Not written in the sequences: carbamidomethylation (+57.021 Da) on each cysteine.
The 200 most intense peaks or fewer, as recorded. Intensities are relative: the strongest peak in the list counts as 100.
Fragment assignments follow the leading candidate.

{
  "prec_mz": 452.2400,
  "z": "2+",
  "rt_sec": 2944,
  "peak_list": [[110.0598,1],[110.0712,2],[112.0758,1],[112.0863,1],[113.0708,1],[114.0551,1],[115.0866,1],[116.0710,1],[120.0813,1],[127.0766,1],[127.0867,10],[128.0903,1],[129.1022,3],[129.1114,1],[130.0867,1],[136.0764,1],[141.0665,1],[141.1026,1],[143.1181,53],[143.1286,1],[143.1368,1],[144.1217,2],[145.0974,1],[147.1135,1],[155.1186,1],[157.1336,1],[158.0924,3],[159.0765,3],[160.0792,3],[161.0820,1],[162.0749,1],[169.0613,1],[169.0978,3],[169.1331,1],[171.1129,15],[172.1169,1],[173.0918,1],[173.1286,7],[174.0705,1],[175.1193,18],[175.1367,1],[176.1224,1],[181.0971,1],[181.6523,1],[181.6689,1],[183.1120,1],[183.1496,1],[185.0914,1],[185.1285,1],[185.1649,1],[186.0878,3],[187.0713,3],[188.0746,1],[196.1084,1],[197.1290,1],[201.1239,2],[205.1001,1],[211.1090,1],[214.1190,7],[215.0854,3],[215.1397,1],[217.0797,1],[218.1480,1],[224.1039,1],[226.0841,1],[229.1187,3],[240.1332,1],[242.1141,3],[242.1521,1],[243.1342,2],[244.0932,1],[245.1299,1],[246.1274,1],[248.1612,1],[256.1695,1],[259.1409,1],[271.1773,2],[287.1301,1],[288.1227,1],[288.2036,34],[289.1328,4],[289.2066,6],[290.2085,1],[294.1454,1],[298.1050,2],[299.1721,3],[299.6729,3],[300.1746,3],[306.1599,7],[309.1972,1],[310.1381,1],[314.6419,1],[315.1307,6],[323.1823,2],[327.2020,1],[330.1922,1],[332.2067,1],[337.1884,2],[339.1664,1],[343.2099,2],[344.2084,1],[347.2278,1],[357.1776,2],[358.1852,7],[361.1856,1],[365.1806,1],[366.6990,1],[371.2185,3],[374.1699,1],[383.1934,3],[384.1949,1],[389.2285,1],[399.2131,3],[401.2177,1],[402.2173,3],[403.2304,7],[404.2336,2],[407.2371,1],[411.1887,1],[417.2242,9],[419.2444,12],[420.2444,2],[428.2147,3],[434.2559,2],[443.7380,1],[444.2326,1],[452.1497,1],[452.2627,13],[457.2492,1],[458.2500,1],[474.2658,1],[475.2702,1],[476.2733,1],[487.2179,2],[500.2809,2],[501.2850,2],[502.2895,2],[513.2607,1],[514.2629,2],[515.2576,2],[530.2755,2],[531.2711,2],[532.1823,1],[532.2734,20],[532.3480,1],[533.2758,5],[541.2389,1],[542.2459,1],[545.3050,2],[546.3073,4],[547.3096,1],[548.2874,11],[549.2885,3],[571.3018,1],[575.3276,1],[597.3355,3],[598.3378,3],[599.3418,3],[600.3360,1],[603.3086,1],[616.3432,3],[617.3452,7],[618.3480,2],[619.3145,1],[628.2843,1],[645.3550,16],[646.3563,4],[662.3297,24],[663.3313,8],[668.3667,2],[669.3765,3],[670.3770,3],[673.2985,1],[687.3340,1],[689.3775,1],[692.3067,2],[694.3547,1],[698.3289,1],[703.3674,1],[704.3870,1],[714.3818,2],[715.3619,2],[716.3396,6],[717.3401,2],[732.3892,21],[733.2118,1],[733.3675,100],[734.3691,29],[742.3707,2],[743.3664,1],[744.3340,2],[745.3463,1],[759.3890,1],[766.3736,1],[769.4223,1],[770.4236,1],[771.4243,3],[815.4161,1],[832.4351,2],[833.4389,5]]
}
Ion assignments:
175.1193 y1+ +R
306.1599 y2+ +M
419.2444 y3+ +L
548.2874 y4+ +E
662.3297 y5+ +N
733.3675 y6+ +A
832.4351 y7+ +V
171.1129 b2+ +AV
242.1521 b3+ +A
158.0924 y1-NH3+
289.1328 y2-NH3+
402.2173 y3-NH3+
530.2755 y4-H2O+
715.3619 y6-H2O+
716.3396 y6-NH3+
358.1852 y6-H2O++
815.4161 y7-NH3+
339.1664 b4-NH3+
143.1181 a2+
186.0878 internal AN
215.1397 internal EL-CO
226.0841 internal NE-H2O
243.1342 internal EL
244.0932 internal NE
245.1299 internal LM
315.1307 internal ANE
357.1776 internal NEL
428.2147 internal ANEL
112.0863 immonium R-NH3
144.1217 a2+ isotope
172.1169 b2+ isotope
176.1224 y1+ isotope
420.2444 y3+ isotope
549.2885 y4+ isotope
663.3313 y5+ isotope
717.3401 y6-NH3+ isotope
734.3691 y6+ isotope
Peptide candidates:
1) AVANELMR, 99%
Mods: none
Share of listed intensity explained: 48%
Cleavages seen: 7 of 7
Species: Mycobacterium tuberculosis
Likely also present: MTAPPDLR, 2+, precursor 450.73. Ions: y2+ 288.2036, y3+ 403.2304, y4+ 500.2809, y5+ 597.3355, y7+ 769.4223

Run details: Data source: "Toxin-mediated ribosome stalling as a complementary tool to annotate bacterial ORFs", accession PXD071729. Sampled organism(s): Mycobacterium tuberculosis H37Rv. Enzymatic digestion was performed using trypsin. Instrument = Orbitrap Eclipse.